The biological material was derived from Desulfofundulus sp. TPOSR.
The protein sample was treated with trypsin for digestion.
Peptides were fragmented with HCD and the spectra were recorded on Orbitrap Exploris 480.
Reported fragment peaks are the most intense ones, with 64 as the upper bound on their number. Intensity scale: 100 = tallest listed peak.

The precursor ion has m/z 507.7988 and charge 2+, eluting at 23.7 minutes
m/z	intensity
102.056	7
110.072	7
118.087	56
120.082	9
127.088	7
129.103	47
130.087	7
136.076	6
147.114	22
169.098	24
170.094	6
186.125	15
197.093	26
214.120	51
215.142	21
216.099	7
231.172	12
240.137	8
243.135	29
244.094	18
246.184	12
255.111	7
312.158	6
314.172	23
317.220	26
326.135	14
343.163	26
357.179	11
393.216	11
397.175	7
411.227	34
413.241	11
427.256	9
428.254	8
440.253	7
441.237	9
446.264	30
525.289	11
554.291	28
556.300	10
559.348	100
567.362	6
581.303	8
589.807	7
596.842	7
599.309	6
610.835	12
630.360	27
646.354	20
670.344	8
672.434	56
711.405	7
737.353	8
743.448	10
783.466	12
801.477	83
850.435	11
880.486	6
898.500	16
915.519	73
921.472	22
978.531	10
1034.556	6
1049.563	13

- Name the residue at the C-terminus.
  That is lysine (K).

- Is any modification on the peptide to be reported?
  No, none.

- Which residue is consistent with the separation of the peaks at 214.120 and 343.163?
  It works out to 129.043, which fits glutamate (E) (residue mass 129.043).

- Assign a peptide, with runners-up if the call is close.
    VNEILEAVK	secure

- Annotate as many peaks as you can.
  * 559.348 = y5+
* 801.477 = y7+
* 915.519 = y8+
* 672.434 = y6+
* 214.120 = b2+
* 129.103 = y1-H2O+
* 446.264 = y4+
* 243.135 = int EI
* 343.163 = b3+
* 197.093 = b2-NH3+
* 317.220 = y3+
* 314.172 = int LEA
* 147.114 = y1+
* 215.142 = int EI-CO
* 244.094 = int NE
* 898.500 = y8-NH3+
* 186.125 = a2+
* 326.135 = b3-NH3+
* 783.466 = y7-H2O+
* 246.184 = y2+
* 357.179 = int NEI
* 413.241 = int LEAV
* 427.256 = int ILEA
* 428.254 = y4-H2O+
* 130.087 = y1-NH3+
* 102.056 = imm. E
* 216.099 = int NE-CO